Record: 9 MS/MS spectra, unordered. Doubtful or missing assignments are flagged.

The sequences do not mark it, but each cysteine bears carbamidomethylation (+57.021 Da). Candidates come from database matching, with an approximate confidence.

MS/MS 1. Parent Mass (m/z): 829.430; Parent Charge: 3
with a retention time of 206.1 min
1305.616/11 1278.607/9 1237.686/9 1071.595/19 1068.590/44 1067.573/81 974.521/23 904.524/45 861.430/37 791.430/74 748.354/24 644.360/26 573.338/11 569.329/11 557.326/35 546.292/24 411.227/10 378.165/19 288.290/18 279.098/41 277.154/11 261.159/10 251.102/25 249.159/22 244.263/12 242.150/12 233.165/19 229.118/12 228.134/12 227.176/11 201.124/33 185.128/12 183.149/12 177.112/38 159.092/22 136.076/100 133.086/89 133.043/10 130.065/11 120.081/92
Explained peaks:
557.326 → y5
644.360 → y6 +S
791.430 → y7 +F
904.524 → y8 +L
1067.573 → y9 +Y
1237.686 → y11 +GI
546.292 → b5
748.354 → b7 +SD
861.430 → b8 +I
974.521 → b9 +I
1305.616 → b12 +NCG
185.128 → int AL
201.124 → int IS
227.176 → int II
228.134 → int IN
229.118 → int DI
233.165 → int FI-28
249.159 → int IY-28
261.159 → int FI
277.154 → int IY
411.227 → int PEAL
120.081 → Imm-F
133.043 → Imm-C(cam)
136.076 → Imm-Y
Candidate peptides:
1) PSTFISDIINCGIYLFSPEALK via the M+1 peak - good, 90%
Mods: only the fixed ones
Share of listed intensity explained: 65%
Backbone bonds with an ion: 11 of 21
Species: Homo sapiens

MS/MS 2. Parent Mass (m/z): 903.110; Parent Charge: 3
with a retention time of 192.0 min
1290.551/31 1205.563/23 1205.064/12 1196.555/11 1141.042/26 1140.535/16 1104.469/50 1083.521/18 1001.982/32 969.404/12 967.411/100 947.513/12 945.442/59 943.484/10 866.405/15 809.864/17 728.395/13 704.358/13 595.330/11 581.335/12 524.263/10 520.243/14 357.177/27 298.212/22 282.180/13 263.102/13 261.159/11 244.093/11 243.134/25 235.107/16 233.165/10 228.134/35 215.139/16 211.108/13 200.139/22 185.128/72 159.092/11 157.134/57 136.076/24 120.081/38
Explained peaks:
967.411 → y7
1104.469 → y8 +H
1290.551 → y9 +W
809.864 → y12^2 +NTL
866.405 → y13^2 +L
945.442 → y15^2 +SA
1001.982 → y16^2 +I
1083.521 → y17^2 +Y
1140.535 → y18^2 +N
1205.064 → y19^2 +E
185.128 → b2 +AI
298.212 → b3 +L
704.358 → b6 +ENY
1196.555 → y19-17^2
157.134 → a2
200.139 → int LN-28
215.139 → int TL
228.134 → int LN
243.134 → int LE
244.093 → int EN
357.177 → int LEN
520.243 → int LENY
120.081 → Imm-F
136.076 → Imm-Y
159.092 → Imm-W
1141.042 → y18^2+i
1205.563 → y19^2+i
Candidate peptides:
1) AILENYISALNTLWHPECFVCR via the M+1 peak - good, 90%
Mods: only the fixed ones
Share of listed intensity explained: 84%
Backbone bonds with an ion: 11 of 21
Species: Homo sapiens

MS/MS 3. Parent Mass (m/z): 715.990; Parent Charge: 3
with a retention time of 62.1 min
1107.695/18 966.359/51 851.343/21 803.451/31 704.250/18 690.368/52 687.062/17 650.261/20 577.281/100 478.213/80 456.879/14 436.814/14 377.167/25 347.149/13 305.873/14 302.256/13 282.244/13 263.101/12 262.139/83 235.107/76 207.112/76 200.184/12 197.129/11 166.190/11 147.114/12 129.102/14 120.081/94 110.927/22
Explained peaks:
147.114 → y1 +K
262.139 → y2 +D
377.167 → y3 +D
478.213 → y4 +T
577.281 → y5 +V
690.368 → y6 +I
803.451 → y7 +L
263.101 → b2 +DF
851.343 → b7
966.359 → b8 +D
129.102 → y1-18
235.107 → a2
120.081 → Imm-F
Candidate peptides:
1) DFARDDMDFTELIVTDDK - firm, 99%
Mods: none
Share of listed intensity explained: 70%
Backbone bonds with an ion: 10 of 17
Species: Homo sapiens

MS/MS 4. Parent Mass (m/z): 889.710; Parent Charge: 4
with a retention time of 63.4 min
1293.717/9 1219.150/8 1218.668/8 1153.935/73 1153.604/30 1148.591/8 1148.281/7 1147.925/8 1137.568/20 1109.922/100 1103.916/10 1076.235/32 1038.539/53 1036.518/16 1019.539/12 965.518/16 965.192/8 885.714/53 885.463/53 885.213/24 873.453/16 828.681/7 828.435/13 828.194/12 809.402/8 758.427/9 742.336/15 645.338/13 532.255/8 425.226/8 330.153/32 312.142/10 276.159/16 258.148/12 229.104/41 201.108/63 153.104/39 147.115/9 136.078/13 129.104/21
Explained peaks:
147.115 → y1 +K
276.159 → y2 +E
742.336 → y6
873.453 → y14^2
1019.539 → y25^3
1038.539 → y26^3 +G
1076.235 → y27^3 +L
1109.922 → y28^3 +T
1153.604 → y29^3 +M
229.104 → b2 +PM
330.153 → b3 +T
645.338 → b11^2
129.104 → y1-18
258.148 → y2-18
312.142 → b3-18
425.226 → b4-18
201.108 → a2
885.213 → parent-18^4
885.463 → parent-17^4
136.078 → Imm-Y
885.714 → parent-17^4+i
1153.935 → y29^3+i
Candidate peptides:
1) PMTLGYWNIRGLAHSIRLLLEYTDSSYEEK - good, 90%
Mods: none
Share of listed intensity explained: 77%
Backbone bonds with an ion: 10 of 29
Species: Homo sapiens

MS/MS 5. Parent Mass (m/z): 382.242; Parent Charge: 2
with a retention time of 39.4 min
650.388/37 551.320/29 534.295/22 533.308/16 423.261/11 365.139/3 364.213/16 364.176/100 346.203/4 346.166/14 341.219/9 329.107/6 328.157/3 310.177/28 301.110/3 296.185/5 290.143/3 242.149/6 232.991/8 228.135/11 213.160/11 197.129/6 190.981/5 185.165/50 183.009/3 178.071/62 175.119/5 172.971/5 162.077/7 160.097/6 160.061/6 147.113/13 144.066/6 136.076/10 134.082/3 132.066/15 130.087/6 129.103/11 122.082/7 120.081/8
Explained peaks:
147.113 → y1 +K
310.177 → y2 +Y
423.261 → y3 +I
551.320 → y4 +Q
650.388 → y5 +V
213.160 → b2 +IV
341.219 → b3 +Q
129.103 → y1-18
130.087 → y1-17
533.308 → y4-18
534.295 → y4-17
185.165 → a2
136.076 → Imm-Y
Candidate peptides:
1) IVQIYK - good, 85%
2) LVQLYK - speculative, 10%
The I/L forms fit the peaks equally well.
Mods: none
Share of listed intensity explained: 44%
Backbone bonds with an ion: 5 of 5

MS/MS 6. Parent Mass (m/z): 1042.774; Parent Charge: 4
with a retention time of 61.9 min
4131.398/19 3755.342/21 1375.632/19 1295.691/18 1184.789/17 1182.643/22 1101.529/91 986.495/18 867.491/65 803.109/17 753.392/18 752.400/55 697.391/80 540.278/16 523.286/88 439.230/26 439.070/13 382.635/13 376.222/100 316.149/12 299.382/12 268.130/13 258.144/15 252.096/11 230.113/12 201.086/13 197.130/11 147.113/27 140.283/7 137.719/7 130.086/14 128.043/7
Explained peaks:
147.113 → y1 +K
376.222 → y3 +TQ
523.286 → y4 +F
752.400 → y6 +TQ
986.495 → y8 +SF
1101.529 → y9 +D
697.391 → b7
867.491 → b9 +GI
1182.643 → b12 +SVE
130.086 → y1-17
268.130 → b3-18
258.144 → a3
197.130 → int PV
230.113 → int QT
316.149 → int SVE
439.230 → int PVGNA
Candidate peptides:
1) TPSVAQIGISVELLDSM[Oxidation]AQQTPVGNAAVSSVDSFTQFTQK - tentative, 60%

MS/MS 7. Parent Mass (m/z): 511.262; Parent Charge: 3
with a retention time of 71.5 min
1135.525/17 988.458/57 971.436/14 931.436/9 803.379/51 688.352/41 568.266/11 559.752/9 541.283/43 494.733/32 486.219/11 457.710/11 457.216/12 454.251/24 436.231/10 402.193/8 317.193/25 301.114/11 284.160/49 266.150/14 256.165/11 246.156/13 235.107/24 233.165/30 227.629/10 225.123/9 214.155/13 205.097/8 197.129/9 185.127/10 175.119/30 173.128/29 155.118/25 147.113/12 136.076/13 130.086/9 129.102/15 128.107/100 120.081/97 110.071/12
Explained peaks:
175.119 → y1 +R
246.156 → y2 +A
317.193 → y3 +A
454.251 → y4 +H
227.629 → y4^2
541.283 → y5 +S
688.352 → y6 +F
803.379 → y7 +D
402.193 → y7^2
931.436 → y8 +Q
988.458 → y9 +G
494.733 → y9^2
1135.525 → y10 +F
568.266 → y10^2
284.160 → b2 +[Acetyl]-LQ
457.216 → y8-18^2
457.710 → y8-17^2
971.436 → y9-17
486.219 → y9-17^2
559.752 → y10-17^2
266.150 → b2-18
128.107 → a1
256.165 → a2
205.097 → int FG
235.107 → int FS
301.114 → int GQD
110.071 → Imm-H
120.081 → Imm-F
Candidate peptides:
1) [Acetyl]-LQLFGQDFSHAAR - firm, 99%
Mods: acetylation on the N-terminus
Share of listed intensity explained: 80%
Backbone bonds with an ion: 11 of 12
Species: Homo sapiens

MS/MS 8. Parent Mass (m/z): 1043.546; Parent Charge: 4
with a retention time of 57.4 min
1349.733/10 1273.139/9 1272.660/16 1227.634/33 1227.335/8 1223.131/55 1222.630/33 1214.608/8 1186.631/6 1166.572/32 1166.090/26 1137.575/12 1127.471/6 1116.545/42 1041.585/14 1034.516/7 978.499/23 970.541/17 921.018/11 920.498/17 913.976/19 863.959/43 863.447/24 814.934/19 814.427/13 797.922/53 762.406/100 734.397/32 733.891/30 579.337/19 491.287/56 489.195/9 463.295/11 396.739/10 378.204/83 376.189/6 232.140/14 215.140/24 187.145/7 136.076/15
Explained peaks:
232.140 → y2 +GR
579.337 → y5 +PHL
733.891 → y13^2
762.406 → y14^2 +G
797.922 → y15^2 +A
863.447 → y16^2 +M
913.976 → y17^2 +T
978.499 → y18^2 +E
1116.545 → y20^2 +FE
1166.090 → y21^2 +V
1222.630 → y22^2 +I
215.140 → b2 +TL
378.204 → b3 +Y
491.287 → b4 +L
1041.585 → b9
1272.660 → b12 +SSG
187.145 → a2
463.295 → a4
376.189 → int VFE
136.076 → Imm-Y
734.397 → y13^2+i
1223.131 → y22^2+i
Candidate peptides:
1) TLYLPGPWLSSGINQVIVFEETMAGPALQFTETPHLGR via the M+1 peak - good, 90%
Mods: none
Share of listed intensity explained: 72%
Backbone bonds with an ion: 16 of 37
Species: Homo sapiens

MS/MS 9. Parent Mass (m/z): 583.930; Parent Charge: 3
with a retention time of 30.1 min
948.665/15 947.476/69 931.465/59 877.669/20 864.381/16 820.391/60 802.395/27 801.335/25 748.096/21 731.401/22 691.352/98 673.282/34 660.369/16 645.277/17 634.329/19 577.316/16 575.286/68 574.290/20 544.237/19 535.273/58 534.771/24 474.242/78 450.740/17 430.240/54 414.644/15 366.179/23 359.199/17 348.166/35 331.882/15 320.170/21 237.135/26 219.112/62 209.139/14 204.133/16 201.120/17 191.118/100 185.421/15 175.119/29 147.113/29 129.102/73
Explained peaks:
175.119 → y1 +R
359.199 → y3 +SP
430.240 → y4 +A
577.316 → y5 +F
634.329 → y6 +G
691.352 → y7 +G
820.391 → y8 +E
544.237 → b4
673.282 → b5 +E
801.335 → b6 +Q
802.395 → y8-18
Candidate peptides:
1) REEEEQQEGGFASPR via the M+1 peak - tentative, 60%
2) REEEEQQ[Deamidated]EGGFASPR - speculative, 25%
Species: Homo sapiens

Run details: The material is from Homo sapiens. Enzyme: trypsin. Peptides were fragmented with HCD.